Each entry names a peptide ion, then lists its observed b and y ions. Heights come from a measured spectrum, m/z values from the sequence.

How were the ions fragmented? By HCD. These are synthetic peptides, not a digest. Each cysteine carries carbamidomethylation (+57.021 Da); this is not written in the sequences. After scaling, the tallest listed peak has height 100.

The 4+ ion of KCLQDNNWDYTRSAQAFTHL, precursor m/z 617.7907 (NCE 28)
873.388[20] (b7+)
855.405[11] (y14++)
798.384[34] (y13++)
759.345[8] (b6+)
705.344[100] (y12++)
647.831[59] (y11++)
645.302[6] (b5+)
588.314[8] (y5+)
566.299[17] (y10++)
530.276[6] (b4+)
517.277[6] (y4+)
515.775[4] (y9++)
437.198[8] (b7++)
402.217[8] (b3+)
370.208[5] (y3+)
289.133[4] (b2+)
269.161[17] (y2+)
132.102[15] (y1+)

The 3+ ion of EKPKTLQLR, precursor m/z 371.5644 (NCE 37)
855.541[2] (y7+)
758.488[32] (y6+)
630.393[100] (y5+)
529.346[40] (y4+)
483.293[1] (b4+)
428.274[5] (y7++)
416.262[44] (y3+)
379.748[5] (y6++)
315.700[1] (y5++)
288.203[29] (y2+)
258.145[5] (b2+)
242.150[11] (b4++)
175.119[54] (y1+)

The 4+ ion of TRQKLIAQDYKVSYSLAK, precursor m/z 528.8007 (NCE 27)
1173.615[1] (y10+)
1054.600[1] (b9+)
895.525[2] (y8+)
891.481[1] (b15++)
799.943[4] (y14++)
767.430[22] (y7+)
743.401[24] (y13++)
740.478[4] (b6+)
722.917[2] (b12++)
686.859[38] (y12++)
673.383[20] (b11++)
668.361[32] (y6+)
656.030[2] (b17+++)
651.340[9] (y11++)
632.351[3] (b16+++)
627.394[8] (b5+)
619.016[1] (y16+++)
609.336[11] (b10++)
594.656[2] (b15+++)
587.311[4] (y10++)
581.329[8] (y5+)
565.646[2] (b14+++)
533.631[3] (y14+++)
529.798[81] (y9++)
527.804[100] (b9++)
514.310[23] (b4+)
511.291[5] (b13+++)
495.936[3] (y13+++)
482.281[14] (b12+++)
470.290[5] (b8++)
458.242[1] (y12+++)
449.258[4] (b11+++)
448.266[5] (y8++)
418.266[5] (y4+)
406.261[4] (b7++)
386.215[2] (b3+)
384.219[5] (y7++)
370.742[15] (b6++)
334.684[1] (y6++)
331.234[1] (y3+)
314.200[24] (b5++)
291.168[1] (y5++)
258.156[3] (b2+)
257.658[2] (b4++)
218.150[6] (y2+)
147.113[14] (y1+)

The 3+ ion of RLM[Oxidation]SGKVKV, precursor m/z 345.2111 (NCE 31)
788.445[14] (b7+)
689.376[26] (b6+)
617.398[11] (y6+)
561.281[29] (b5+)
530.366[9] (y5+)
504.260[7] (b4+)
473.345[8] (y4+)
458.773[8] (b8++)
417.228[23] (b3+)
394.726[12] (b7++)
345.250[12] (y3+)
270.192[100] (b2+)
246.181[48] (y2+)
209.118[33] (b3++)
118.086[37] (y1+)

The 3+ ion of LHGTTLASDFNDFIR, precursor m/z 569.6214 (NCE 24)
1419.654[1] (b13+)
1272.585[1] (b12+)
1084.506[8] (y9+)
1043.516[5] (b10+)
1013.469[37] (y8+)
926.437[32] (y7+)
896.447[51] (b9+)
811.410[59] (y6+)
781.420[12] (b8+)
766.873[1] (b14++)
710.331[1] (b13++)
694.388[60] (b7+)
664.341[100] (y5+)
636.796[6] (b12++)
623.351[74] (b6+)
579.283[2] (b11++)
550.298[50] (y4+)
542.757[5] (y9++)
522.261[4] (b10++)
510.267[20] (b5+)
507.238[15] (y8++)
463.722[7] (y7++)
448.727[16] (b9++)
435.271[28] (y3+)
409.219[2] (b4+)
406.208[24] (y6++)
391.214[9] (b8++)
347.698[17] (b7++)
332.674[5] (y5++)
312.179[7] (b6++)
308.172[1] (b3+)
288.203[13] (y2+)
251.150[9] (b2+)
175.119[23] (y1+)

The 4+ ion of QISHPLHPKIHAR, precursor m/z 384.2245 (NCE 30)
858.506[7] (y7+)
721.447[94] (y6+)
624.394[31] (y5+)
534.825[62] (y9++)
496.299[71] (y4+)
486.299[8] (y8++)
431.583[9] (y11+++)
429.756[48] (y7++)
402.572[12] (y10+++)
383.215[48] (y3+)
361.227[100] (y6++)
356.886[30] (y9+++)
312.701[10] (y5++)
286.840[8] (y7+++)
246.156[21] (y2+)
241.154[10] (y6+++)
192.111[14] (y3++)
175.119[21] (y1+)

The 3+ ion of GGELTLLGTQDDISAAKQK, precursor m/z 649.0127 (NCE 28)
1374.722[1] (y13+)
1261.638[7] (y12+)
1204.617[2] (y11+)
1103.569[4] (y10+)
1085.547[1] (b11+)
975.511[9] (y9+)
915.994[1] (y17++)
860.484[6] (y8+)
851.473[22] (y16++)
842.462[4] (b9+)
794.931[81] (y15++)
744.407[54] (y14++)
687.865[78] (y13++)
684.393[6] (b7+)
631.323[100] (y12++)
602.812[12] (y11++)
571.309[9] (b6+)
552.288[6] (y10++)
545.341[4] (y5+)
488.259[2] (y9++)
474.303[4] (y4+)
458.225[10] (b5+)
430.745[1] (y8++)
403.266[6] (y3+)
373.232[1] (y7++)
357.177[11] (b4+)
316.690[1] (y6++)
275.171[4] (y2+)
244.093[34] (b3+)
147.113[2] (y1+)
115.050[11] (b2+)